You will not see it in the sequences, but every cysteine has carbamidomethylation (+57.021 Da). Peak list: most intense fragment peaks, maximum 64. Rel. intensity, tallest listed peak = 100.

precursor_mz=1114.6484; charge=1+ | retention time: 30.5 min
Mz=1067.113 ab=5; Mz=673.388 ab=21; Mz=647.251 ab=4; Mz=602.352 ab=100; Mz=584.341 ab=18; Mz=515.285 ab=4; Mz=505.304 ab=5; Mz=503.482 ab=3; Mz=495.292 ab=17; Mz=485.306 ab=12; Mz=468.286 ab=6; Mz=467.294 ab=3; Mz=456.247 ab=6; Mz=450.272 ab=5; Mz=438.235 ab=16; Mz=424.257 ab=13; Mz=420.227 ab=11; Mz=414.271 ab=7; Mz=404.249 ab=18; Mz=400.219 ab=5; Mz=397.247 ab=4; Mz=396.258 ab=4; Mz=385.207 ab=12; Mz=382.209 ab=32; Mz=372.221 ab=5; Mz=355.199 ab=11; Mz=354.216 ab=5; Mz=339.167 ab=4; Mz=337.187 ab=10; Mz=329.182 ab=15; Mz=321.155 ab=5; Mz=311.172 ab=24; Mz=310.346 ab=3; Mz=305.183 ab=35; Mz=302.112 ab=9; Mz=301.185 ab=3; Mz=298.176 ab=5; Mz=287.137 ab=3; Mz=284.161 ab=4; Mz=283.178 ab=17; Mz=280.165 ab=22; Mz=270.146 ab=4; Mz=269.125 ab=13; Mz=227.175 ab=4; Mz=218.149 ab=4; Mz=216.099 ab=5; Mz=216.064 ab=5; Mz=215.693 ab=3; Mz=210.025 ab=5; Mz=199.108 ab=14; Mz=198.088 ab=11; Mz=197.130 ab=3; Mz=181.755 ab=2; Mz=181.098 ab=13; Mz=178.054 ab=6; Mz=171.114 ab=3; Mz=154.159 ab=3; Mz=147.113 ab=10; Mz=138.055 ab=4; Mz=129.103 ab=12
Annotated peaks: 602.352 y6+; 305.183 y3+; 280.165 int. PTV-H2O; 673.388 y7+; 404.249 y4+; 584.341 y6-H2O+; 495.292 b6-H2O+; 329.182 b4+; 129.103 y1-H2O+; 385.207 int. PTVS; 147.113 y1+; 456.247 int. PTVSA; 216.099 b3+; 298.176 int. PTV; 505.304 y5+; 270.146 int. APT; 218.149 y2+; 301.185 a4+
ID: GGTILAPTVSAK
Est. probability: 99%
Could also be: none found
Modifications: none; Calculated monoisotopic mass: 1113.6394 Da; Explained intensity: 50%; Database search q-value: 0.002; Protein's organism: Mus musculus; Observed mass: 1113.641 Da

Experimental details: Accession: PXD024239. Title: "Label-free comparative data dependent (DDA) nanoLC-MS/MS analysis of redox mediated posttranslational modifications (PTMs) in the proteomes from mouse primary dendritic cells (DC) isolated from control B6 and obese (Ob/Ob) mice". Sampled organism(s): Mus musculus. The study asks whether obesity and type 2 diabetes-like metabolic conditions increase glycation, glycoxidation and carbonylation of proteins in antigen presenting cells. Dendritic cells were isolated from leptin-deficient Ob/Ob mice and age-matched C57BL/6 controls in biological triplicates, and label-free bottom-up proteomics mapped redox-mediated post-translational modifications. Digest: trypsin. MS/MS acquired on Q Exactive HF.